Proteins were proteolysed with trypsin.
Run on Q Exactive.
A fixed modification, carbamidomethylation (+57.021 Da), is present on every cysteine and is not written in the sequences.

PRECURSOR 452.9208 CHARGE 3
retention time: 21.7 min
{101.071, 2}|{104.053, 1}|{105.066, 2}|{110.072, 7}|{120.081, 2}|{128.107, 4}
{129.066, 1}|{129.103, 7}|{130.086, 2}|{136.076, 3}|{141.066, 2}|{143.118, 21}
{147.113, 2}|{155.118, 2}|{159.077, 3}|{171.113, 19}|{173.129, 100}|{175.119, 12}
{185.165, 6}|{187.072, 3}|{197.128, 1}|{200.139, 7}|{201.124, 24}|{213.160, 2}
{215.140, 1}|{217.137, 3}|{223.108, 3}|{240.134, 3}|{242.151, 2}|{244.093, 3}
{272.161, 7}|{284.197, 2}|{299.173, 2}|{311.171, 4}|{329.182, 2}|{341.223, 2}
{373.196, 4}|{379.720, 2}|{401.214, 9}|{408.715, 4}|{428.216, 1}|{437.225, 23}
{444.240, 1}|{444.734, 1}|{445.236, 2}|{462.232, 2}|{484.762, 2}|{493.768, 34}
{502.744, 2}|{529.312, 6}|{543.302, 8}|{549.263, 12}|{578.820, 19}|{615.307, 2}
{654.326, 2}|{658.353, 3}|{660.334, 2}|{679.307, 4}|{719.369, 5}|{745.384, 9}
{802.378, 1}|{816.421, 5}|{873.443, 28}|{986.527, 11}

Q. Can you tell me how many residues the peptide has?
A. 13 residues long.

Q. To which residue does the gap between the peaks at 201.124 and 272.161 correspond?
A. Difference 71.037, in line with alanine (A) (residue mass 71.037).

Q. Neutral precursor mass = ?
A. 1355.741 Da. Working: subtract the proton mass 1.00728 from the m/z, then multiply by 3.

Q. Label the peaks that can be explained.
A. 175.119 y1; 401.214 y3; 529.312 y4; 658.353 y5; 745.384 y6; 373.196 y6^2; 816.421 y7; 408.715 y7^2; 873.443 y8; 437.225 y8^2; 986.527 y9; 493.768 y9^2; 543.302 y10^2; 578.820 y11^2; 201.124 b2; 272.161 b3; 428.216 y8-18^2; 484.762 y9-18^2; 173.129 a2; 101.071 int GA-28; 129.066 int GA; 141.066 int AS-18; 143.118 int AV-28; 159.077 int AS; 171.113 int AV; 185.165 int VI-28; 213.160 int VI; 242.151 int IGA; 284.197 int IAV; 329.182 int IGAS; 341.223 int AVIG

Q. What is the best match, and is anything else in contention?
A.
#1 SIAVIGASEKPER 99%

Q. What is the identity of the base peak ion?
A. The signal at m/z 173.129 corresponds to a2, namely the first 2 residues (SI), charge 1+, minus CO.